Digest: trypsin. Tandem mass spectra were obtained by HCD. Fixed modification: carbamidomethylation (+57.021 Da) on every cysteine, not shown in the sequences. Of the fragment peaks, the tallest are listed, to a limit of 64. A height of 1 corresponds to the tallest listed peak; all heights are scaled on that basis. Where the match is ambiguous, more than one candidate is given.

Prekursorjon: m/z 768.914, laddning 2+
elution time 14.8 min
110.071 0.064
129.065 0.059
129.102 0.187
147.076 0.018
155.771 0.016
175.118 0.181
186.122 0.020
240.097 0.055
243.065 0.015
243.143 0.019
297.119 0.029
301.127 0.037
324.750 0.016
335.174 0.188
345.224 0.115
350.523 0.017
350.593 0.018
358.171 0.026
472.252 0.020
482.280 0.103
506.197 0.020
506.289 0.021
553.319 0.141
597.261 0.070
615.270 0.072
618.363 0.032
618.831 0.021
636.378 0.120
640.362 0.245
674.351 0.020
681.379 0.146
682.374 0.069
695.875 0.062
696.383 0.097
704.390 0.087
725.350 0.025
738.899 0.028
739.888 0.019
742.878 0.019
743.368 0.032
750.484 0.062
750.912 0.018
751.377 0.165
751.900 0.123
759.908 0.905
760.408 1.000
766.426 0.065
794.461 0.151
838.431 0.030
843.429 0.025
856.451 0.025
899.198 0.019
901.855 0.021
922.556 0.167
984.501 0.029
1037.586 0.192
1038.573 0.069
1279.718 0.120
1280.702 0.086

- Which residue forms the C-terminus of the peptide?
  Arginine, symbol R.

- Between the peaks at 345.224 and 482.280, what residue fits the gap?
  That is a gap of 137.056, so it matches histidine (H) (residue mass 137.059).

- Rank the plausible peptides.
  EQGGKDKLQAHGIR
Match confidence: 0.99

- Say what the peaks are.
  760.408 prec-NH3^2; 759.908 prec-H2O^2; 640.362 y12^2; 1037.586 y9; 175.118 y1; 922.556 y8; 794.461 y7; 681.379 y6; 553.319 y5; 1279.718 y12; 345.224 y3; 482.280 y4; 696.383 y13-NH3^2 13C; 704.390 y13^2; 615.270 b6; 597.261 b6-H2O; 110.071 H immonium; 695.875 y13-NH3^2; 240.097 b2-H2O; 743.368 b7; 838.431 b8-H2O; 297.119 b3-H2O; 984.501 b9; 358.171 GGKD internal; 856.451 b8; 725.350 b7-H2O; 186.122 GK internal; 243.143 GGK internal

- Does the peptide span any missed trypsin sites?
  2 in total, after K5 and K7.